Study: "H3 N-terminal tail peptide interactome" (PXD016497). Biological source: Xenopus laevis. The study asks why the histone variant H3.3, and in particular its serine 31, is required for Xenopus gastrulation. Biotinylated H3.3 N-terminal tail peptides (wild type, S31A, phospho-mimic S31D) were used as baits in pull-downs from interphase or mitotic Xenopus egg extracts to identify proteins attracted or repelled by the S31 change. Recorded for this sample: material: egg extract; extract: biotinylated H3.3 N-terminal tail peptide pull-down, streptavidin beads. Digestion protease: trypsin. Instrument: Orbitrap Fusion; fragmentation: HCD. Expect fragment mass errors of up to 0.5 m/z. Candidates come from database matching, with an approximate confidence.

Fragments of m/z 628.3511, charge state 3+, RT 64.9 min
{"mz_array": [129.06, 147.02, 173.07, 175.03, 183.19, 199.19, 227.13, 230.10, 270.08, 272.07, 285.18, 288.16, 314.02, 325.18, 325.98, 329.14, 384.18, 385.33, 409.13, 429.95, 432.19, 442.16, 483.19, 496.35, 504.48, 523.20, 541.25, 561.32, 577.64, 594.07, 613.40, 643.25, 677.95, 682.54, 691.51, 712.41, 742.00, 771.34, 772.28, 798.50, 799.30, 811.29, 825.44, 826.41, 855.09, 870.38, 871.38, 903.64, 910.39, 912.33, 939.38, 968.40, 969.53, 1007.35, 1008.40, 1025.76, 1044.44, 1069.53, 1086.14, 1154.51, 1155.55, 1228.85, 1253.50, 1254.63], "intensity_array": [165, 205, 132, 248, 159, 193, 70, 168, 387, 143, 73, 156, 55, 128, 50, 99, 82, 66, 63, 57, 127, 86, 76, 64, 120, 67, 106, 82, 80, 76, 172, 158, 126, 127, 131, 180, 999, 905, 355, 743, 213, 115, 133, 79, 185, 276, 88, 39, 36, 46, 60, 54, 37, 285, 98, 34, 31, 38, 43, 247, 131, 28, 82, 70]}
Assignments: {"147.02": "y1 +K", "432.19": "y3 +ER", "561.32": "y4 +E", "771.34": "y6 +PL", "870.38": "y7 +V", "1007.35": "y8 +H", "504.48": "y8++", "1154.51": "y9 +F", "577.64": "y9++", "1253.50": "y10 +V", "691.51": "y11++ +Q", "742.00": "y12++ +T", "798.50": "y13++ +I", "855.09": "y14++ +I", "175.03": "b2 +SS", "288.16": "b3 +I", "129.06": "y1-H2O", "285.18": "y2-H2O", "270.08": "b3-H2O", "772.28": "y6 M+1", "871.38": "y7 M+1", "1008.40": "y8 M+1", "1155.55": "y9 M+1", "1254.63": "y10 M+1"}
Candidate: SSIITQVFHVPLEERK
Confidence in the match: 99%
Formula: C85H139N23O25 | Monoisotopic mass: 1882.0312 Da | Mass error: +0.1 ppm | Matched intensity: 63% | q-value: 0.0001 | Precursor neutral mass: 1882.031 Da